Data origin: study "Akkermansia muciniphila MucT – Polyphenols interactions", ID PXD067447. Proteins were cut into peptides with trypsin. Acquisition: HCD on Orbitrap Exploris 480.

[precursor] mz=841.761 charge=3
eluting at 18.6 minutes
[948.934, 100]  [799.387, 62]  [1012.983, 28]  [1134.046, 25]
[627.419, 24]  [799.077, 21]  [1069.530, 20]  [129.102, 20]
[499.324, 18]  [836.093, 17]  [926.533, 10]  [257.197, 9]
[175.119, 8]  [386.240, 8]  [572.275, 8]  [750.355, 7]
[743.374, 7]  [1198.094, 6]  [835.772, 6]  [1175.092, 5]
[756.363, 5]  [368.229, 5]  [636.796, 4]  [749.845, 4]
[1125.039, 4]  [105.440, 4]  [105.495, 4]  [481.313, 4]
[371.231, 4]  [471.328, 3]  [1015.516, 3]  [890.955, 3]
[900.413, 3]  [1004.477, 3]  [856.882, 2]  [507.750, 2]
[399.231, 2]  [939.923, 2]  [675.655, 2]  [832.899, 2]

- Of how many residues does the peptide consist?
  20 residues long.

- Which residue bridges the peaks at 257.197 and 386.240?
  The spacing comes out at 129.043. That corresponds to glutamate (E), residue mass 129.043.

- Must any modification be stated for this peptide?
  Negative.

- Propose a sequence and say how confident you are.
  KKEIKPSDVPEEERDYYLER
Probability correct: 0.99

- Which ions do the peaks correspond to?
  b2^2 = 129.10, y1 = 175.12, b2 = 257.20, b3-18 = 368.23, KEI internal = 371.23, b3 = 386.24, y3-18 = 399.23, a4 = 471.33, b4-18 = 481.31, b4 = 499.32, y7^2 = 507.75, y8^2 = 572.28, b5 = 627.42, y9^2 = 636.80, y5 = 743.37, y11^2 = 749.85, y18^3 = 756.36, prec-17^3 = 836.09, b15^2 = 890.96, y14^2 = 900.41, b8 = 926.53, y15-18^2 = 939.92, y15^2 = 948.93, y16-17^2 = 1004.48, y16^2 = 1012.98, y17^2 = 1069.53, y18-18^2 = 1125.04, y18^2 = 1134.05, b19^2 = 1175.09, y19^2 = 1198.09